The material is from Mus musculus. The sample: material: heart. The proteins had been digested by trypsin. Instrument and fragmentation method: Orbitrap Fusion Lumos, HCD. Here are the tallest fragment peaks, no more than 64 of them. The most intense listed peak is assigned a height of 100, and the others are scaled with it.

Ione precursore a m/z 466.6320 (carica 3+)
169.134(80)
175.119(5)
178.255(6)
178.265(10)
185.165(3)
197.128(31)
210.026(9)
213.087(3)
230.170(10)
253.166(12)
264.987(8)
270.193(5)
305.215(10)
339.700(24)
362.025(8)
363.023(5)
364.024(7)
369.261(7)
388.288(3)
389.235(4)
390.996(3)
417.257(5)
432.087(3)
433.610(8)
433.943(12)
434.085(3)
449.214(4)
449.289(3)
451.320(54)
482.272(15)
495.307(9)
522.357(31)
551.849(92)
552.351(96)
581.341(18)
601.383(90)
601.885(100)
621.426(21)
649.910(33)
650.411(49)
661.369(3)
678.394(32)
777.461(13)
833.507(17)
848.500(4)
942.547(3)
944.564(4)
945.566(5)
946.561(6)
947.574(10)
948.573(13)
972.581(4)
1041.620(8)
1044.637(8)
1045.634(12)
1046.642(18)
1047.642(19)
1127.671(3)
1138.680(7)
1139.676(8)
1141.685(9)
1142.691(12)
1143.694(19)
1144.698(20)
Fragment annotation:
y1 451.320
y2 522.357
y3 621.426
y5 833.507
y5 2+ 417.257
y6 2+ 495.307
y7 2+ 551.849
y8 2+ 601.383
y9 2+ 649.910
y9 3+ 433.610
b2 197.128
b7 777.461
b7 2+ 389.235
b9 947.574
y2-NH3 2+ 253.166
y6-NH3 972.581
a2 169.134
PD internal 213.087
IR internal 270.193
VIR internal 369.261
IRPD internal 482.272
PVIRPD internal 678.394
whole tag 305.215
y9 3+ iso1 433.943
y7 2+ iso1 552.351
y8 2+ iso1 601.885
y9 2+ iso1 650.411
Interpretation: VPVIRPDVAK[+304.2071] 0.99
Modifications: a TMTpro tag on K10
Formula: C58[13C]7H113N15[15N]2O16
Calculated mass: 1396.8727 Da
Mass error: +1.1 ppm
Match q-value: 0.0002
Protein's organism: Mus musculus
Precursor neutral mass: 1396.874 Da